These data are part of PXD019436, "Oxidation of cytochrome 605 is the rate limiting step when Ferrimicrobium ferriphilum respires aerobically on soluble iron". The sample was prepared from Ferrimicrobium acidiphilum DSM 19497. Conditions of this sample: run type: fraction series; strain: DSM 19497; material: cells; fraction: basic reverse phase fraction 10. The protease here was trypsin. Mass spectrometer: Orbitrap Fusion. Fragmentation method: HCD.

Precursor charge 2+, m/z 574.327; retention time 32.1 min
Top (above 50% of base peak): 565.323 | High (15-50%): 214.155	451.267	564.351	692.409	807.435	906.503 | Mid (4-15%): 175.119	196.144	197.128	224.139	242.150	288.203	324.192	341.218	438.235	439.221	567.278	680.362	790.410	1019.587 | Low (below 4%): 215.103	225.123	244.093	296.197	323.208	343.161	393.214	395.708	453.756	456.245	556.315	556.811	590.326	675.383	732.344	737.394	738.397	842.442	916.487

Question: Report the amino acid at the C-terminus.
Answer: Arginine, R.

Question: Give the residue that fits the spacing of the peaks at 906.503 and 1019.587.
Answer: The residue matching the gap of 113.084 is leucine or isoleucine (L/I), residue mass 113.084.

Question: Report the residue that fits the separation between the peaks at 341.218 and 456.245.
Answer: Observed difference: 115.027. Matching residue: aspartate (D). Residue mass: 115.027.

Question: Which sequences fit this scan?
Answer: QLVDQLYLR (prob. 0.99)

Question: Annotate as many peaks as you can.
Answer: {"175.119": "y1", "214.155": "a2", "215.103": "int VD", "224.139": "b2-H2O", "225.123": "b2-NH3", "242.150": "b2", "244.093": "int DQ", "288.203": "y2", "323.208": "b3-H2O", "324.192": "b3-NH3", "341.218": "b3", "343.161": "int VDQ", "395.708": "y6-NH3++", "438.235": "b4-H2O", "439.221": "b4-NH3", "451.267": "y3", "453.756": "y7++", "456.245": "b4", "564.351": "y4", "565.323": "p-H2O++", "567.278": "b5-NH3", "675.383": "y5-NH3", "680.362": "b6-NH3", "692.409": "y5", "790.410": "y6-NH3", "807.435": "y6", "842.442": "b7-H2O", "906.503": "y7", "1019.587": "y8"}

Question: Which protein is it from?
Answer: Bacterial extracellular solute-binding protein (FEAC_15970, A0A0D8FTR0), residues 376 to 384.

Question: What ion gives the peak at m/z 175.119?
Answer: Ion y1 is the peak at m/z 175.119: the last residue (R), charge 1+.

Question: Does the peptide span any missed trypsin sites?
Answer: Count: 0.